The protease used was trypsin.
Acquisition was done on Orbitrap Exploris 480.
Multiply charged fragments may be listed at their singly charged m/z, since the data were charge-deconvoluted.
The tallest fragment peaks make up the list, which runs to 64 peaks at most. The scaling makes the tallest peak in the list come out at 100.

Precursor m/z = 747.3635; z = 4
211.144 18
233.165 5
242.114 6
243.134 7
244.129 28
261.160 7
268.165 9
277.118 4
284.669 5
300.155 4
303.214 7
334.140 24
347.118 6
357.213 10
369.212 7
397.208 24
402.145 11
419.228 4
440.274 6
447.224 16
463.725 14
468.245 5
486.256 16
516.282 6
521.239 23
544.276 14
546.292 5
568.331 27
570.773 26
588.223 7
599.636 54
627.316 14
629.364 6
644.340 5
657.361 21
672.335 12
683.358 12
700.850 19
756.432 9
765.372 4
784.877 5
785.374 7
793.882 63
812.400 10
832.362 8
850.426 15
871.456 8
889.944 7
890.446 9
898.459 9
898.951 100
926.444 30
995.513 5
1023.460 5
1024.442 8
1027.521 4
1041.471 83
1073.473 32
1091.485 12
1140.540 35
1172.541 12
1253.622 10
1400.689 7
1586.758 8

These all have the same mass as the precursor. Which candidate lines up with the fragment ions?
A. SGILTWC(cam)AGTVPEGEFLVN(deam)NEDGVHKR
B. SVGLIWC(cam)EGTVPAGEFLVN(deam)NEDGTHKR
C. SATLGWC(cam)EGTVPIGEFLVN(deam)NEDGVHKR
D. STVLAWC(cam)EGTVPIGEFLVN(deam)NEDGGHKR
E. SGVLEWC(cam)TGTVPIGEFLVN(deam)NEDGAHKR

Best fit: E
Ion matches (b and y): 2 for A, 5 for B, 2 for C, 2 for D and 29 for E.

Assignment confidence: very strong
Peak assignments:
211.144,internal-PI
233.165,internal-FL-CO
243.134,internal-LE
244.129,b3
261.160,internal-FL
268.165,internal-PIG
277.118,internal-EF
284.669,y5++
300.155,internal-IGE
303.214,y2
334.140,internal-GEF
347.118,internal-WC(cam)
357.213,b4
397.208,internal-PIGE
440.274,y3
447.224,internal-IGEF
463.725,y8++
468.245,b5-H2O
486.256,b5
521.239,y9++
544.276,internal-PIGEF
568.331,y5
570.773,y10++
599.636,y16+++
627.316,y11++
644.340,a6
657.361,internal-PIGEFL
672.335,b6
683.358,y6
700.850,y12++
765.372,y13++
784.877,y14-H2O++
785.374,y14-NH3++
793.882,y14++
812.400,y7
832.362,b7
850.426,y15++
889.944,y16-H2O++
890.446,y16-H2O++ 13C
898.951,y16++
926.444,y8
1023.460,y9-H2O
1024.442,y9-NH3
1027.521,y19++
1041.471,y9
1073.473,b10-H2O
1091.485,b10
1140.540,y10
1172.541,b11-H2O
1253.622,y11
1400.689,b13
1586.758,b15